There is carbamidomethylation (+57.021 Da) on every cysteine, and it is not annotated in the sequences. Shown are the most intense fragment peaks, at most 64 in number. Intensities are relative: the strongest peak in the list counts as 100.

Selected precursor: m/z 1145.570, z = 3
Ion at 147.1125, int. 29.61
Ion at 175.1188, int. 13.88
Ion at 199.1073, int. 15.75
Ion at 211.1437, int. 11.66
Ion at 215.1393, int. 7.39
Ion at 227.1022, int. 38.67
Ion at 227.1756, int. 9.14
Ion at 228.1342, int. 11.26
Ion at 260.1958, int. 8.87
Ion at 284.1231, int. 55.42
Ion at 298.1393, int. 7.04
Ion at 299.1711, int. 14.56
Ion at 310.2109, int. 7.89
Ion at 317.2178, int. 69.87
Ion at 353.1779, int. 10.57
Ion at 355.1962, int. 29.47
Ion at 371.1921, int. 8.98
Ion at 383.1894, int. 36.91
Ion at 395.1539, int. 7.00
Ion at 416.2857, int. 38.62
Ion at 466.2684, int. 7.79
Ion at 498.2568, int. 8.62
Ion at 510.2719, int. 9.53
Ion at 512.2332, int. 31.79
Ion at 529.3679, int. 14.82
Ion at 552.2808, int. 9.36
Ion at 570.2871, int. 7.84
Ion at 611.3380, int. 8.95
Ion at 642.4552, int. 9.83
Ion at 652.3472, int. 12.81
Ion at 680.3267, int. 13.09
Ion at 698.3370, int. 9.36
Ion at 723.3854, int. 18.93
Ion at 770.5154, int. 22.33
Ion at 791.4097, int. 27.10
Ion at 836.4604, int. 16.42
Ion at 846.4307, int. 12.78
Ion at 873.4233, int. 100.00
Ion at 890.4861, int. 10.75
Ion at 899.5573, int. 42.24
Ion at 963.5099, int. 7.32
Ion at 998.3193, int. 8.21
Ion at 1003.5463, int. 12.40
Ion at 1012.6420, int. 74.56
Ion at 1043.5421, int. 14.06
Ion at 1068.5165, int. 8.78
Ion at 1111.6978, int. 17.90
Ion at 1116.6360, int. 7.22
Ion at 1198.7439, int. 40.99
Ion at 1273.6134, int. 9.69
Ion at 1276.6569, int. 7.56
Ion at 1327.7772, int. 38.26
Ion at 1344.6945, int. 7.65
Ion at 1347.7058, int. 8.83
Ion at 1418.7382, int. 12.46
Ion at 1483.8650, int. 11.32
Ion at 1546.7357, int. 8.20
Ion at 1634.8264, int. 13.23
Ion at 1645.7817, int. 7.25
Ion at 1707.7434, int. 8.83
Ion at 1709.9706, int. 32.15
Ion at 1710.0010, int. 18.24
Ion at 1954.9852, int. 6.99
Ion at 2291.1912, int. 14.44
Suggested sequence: LLSDSLTSDGDEDYDVPEGVESVIEQLLVGLK
Match probability: 90%
Competing matches: none close
Modifications: none
Formula: C149H240N34O58
Monoisotopic mass: 3433.6876 Da
Matched intensity: 51%
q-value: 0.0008
Measured neutral mass: 3433.688 Da
Stretches of unproven order: S3-V16, P17-E18, G19-V20
Ions assigned:
mz,ion
1012.6420,y9
317.2178,y3
284.1231,int PEG
899.5573,y8
1198.7439,y11
416.2857,y4
1327.7772,y12
383.1894,int VPEG
1709.9706,y16
512.2332,int PEGVE
147.1125,y1
770.5154,y7
1111.6978,y10
529.3679,y5
1483.8650,y14
642.4552,y6
227.1756,b2
371.1921,int IEQ
611.3380,b6-18
260.1958,y2
1707.7434,b16-18
498.2568,b5-18

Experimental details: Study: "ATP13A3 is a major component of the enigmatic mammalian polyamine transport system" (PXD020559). Species of origin: Cricetulus griseus. The digestion used trypsin. Run on Q Exactive HF. Processing: isotope clusters collapsed and converted to charge 1; other peaks left as measured.